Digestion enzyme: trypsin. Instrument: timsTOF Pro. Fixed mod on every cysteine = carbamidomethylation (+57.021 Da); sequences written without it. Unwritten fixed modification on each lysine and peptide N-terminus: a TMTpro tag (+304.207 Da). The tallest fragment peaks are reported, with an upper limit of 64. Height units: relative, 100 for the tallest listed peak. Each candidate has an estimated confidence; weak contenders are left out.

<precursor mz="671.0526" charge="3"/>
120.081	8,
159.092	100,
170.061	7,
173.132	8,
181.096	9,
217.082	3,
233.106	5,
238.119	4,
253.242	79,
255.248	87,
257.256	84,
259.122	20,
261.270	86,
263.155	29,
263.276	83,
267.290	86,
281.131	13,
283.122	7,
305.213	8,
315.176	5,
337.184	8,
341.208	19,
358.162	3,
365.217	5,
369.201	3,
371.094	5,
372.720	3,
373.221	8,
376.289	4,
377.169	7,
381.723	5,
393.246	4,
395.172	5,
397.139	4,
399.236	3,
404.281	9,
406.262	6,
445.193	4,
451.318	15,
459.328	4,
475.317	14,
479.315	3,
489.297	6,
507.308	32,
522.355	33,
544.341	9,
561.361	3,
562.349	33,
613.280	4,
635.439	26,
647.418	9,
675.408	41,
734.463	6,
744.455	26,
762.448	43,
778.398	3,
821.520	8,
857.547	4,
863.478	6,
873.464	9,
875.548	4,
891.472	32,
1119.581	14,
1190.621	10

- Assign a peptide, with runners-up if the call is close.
  TTPASELDAWLAK [firm]

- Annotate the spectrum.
  159.09 = W immonium | 522.36 = y2 | 507.31 = b2 | 891.47 = b6 | 635.44 = y3 | 451.32 = y1 | 1119.58 = b8 | 1190.62 = b9 | 873.46 = b6-H2O | 821.52 = y4 | 305.21 = intact tag | 406.26 = b1 | 863.48 = a6 | 489.30 = b2-H2O | 613.28 = internal PASELD | 445.19 = internal SELD | 358.16 = internal ELD | 479.32 = a2